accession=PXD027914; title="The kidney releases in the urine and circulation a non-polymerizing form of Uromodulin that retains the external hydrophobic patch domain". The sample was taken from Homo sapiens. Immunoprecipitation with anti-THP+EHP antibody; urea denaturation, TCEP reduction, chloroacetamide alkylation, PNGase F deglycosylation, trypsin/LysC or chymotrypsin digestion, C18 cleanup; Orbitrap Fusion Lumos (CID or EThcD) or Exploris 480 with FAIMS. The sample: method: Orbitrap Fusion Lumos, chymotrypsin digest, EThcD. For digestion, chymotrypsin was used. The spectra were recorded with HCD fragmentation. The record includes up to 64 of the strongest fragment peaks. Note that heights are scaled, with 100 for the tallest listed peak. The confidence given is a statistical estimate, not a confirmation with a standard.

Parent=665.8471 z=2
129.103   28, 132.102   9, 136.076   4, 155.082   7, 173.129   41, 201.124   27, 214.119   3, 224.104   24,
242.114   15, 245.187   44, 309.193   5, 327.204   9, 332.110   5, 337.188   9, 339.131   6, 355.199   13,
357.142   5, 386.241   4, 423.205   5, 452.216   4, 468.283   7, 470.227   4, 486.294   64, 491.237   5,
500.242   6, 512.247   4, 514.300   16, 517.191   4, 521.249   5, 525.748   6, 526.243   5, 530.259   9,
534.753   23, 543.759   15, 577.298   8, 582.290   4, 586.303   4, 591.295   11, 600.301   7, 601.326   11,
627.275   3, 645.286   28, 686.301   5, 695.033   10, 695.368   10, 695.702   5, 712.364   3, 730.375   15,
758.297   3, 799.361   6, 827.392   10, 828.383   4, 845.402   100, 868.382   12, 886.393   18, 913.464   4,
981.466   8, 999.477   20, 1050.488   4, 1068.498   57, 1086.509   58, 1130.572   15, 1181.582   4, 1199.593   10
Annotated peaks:
- y(1) +L, 132.102
- y(2) +L, 245.187
- y(5) +PGS, 486.294
- y(11), 1130.572
- b(2) +TV, 201.124
- b(4) +KG, 386.241
- b(5) +Q, 514.300
- b(7) +SE, 730.375
- b(8) +D, 845.402
- b(8)(2+), 423.205
- b(10) +PG, 999.477
- b(10)(2+), 500.242
- b(11) +S, 1086.509
- b(11)(2+), 543.759
- b(12) +L, 1199.593
- b(12)(2+), 600.301
- y(5)-H2O, 468.283
- b(7)-H2O, 712.364
- b(8)-H2O, 827.392
- b(8)-NH3, 828.383
- b(10)-H2O, 981.466
- b(10)-H2O(2+), 491.237
- b(11)-H2O, 1068.498
- b(11)-H2O(2+), 534.753
- b(12)-H2O, 1181.582
- b(12)-H2O(2+), 591.295
- a(2), 173.129
- internal-PG, 155.082
- internal-PGS-H2O, 224.104
- internal-PGS, 242.114
- internal-SED, 332.110
- internal-PGSL, 355.199
- internal-DPGS, 357.142
Candidate: TVKGQSEDPGSLL, probability 95%
Modifications: none; Monoisotopic mass: 1329.6776 Da; Share of listed intensity explained: 73%; Bond coverage: 8 of 12; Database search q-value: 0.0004; Protein match: Amino acid transporter heavy chain SLC3A2 (SLC3A2, P08195); Termini: one end was not made by the enzyme; Order not shown by the fragments: T1-V2, K3-G4, S6-E7, P9-G10